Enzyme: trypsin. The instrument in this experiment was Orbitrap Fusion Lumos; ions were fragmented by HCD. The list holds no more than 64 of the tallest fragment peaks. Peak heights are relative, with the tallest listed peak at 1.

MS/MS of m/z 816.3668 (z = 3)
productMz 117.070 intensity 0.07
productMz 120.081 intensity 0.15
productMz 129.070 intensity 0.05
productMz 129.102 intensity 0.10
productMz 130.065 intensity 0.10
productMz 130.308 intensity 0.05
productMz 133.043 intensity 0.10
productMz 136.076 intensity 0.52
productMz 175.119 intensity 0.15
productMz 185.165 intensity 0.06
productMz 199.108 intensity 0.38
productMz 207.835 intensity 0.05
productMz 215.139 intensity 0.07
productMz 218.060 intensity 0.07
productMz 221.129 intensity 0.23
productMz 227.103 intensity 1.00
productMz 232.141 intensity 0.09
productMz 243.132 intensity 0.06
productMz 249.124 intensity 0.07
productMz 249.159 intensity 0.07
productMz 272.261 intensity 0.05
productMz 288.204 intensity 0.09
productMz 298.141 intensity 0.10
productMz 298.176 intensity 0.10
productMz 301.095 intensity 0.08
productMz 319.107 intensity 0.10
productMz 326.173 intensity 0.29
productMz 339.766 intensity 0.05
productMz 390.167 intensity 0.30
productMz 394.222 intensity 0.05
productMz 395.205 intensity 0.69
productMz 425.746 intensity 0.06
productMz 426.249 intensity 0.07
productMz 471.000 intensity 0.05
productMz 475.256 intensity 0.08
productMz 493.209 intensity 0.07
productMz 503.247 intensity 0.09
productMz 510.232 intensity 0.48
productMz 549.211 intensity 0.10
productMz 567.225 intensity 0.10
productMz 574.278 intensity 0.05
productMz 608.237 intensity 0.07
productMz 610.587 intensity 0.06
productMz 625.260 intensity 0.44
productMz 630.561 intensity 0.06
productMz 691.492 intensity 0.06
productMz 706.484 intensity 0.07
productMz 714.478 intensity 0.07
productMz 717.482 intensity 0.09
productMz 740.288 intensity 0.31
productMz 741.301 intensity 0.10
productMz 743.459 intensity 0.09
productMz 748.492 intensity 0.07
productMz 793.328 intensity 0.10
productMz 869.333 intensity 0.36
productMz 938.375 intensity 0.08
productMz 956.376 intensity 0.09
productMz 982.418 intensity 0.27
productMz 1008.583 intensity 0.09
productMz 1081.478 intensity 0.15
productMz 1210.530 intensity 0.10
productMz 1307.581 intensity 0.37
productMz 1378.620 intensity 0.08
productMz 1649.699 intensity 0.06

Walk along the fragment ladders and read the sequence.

The precursor appears at m/z 816.3668 with charge 3+; its neutral mass is 2446.079 Da.

y fragments, read from the C-terminus, starting with one water and one proton (19.018):
y1 175.119: +156.101 = R
y2 232.141: +57.022 = G
y3 395.205: +163.064 = Y
y4 510.232: +115.027 = D
y5 625.260: +115.028 = a gap consistent with D
y6 740.288: +115.028 = D
y7 869.333: +129.045 = E
y8 982.418: +113.085 = L/I
y9 1081.478: +99.060 = V
y10 1210.530: +129.052 = E
y11 1307.581: +97.051 = P
y12 1378.620: +71.039 = A
The last y ion falls 1068.47 short of MH+, which corresponds to an unread stretch

Stepping through the b ions from the N-terminus, beginning from a proton (1.007):
b2 249.124: +248.117 = a mass that would fit F + T
b? 567.225: +318.101 = an unread stretch
b? 793.328: +226.103 = a mass that would fit E + P
b? 956.376: +163.048 = Y

Between the cleavages of b 956.376 and y 1378.620, by the precursor mass: 113.10 = L/I

These singly charged ions give only part of the sequence: {248.117}{318.101}{226.103}YLAPEVLED{115.028}DYGR. Leu and Ile weigh the same, so both are written L.

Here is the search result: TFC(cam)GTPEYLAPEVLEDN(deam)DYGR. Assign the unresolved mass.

248.117 = TF (calculated 248.116)
318.101 = C(cam)GT (calculated 318.100)
226.103 = PE (calculated 226.095)
115.028 = N(deam) (calculated 115.027)
Total: 2446.063 Da calculated, 2446.079 Da from the precursor.

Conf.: 99%
Labelled peaks:
* 175.119 = y1
* 232.141 = y2
* 395.205 = y3
* 510.232 = y4
* 625.260 = y5
* 740.288 = y6
* 869.333 = y7
* 982.418 = y8
* 1081.478 = y9
* 1210.530 = y10
* 1307.581 = y11
* 1378.620 = y12
* 249.124 = b2
* 567.225 = b5
* 793.328 = b7
* 956.376 = b8
* 493.209 = y4-NH3
* 608.237 = y5-NH3
* 549.211 = b5-H2O
* 938.375 = b8-H2O
* 221.129 = a2
* 199.108 = int(TP)
* 218.060 = int(C(cam)G)
* 227.103 = int(PE)
* 298.141 = int(APE)
* 301.095 = int(C(cam)GT-H2O)
* 319.107 = int(C(cam)GT)
* 326.173 = int(PEV)
* 390.167 = int(PEY)
* 120.081 = imm F
* 133.043 = imm C(cam)
* 136.076 = imm Y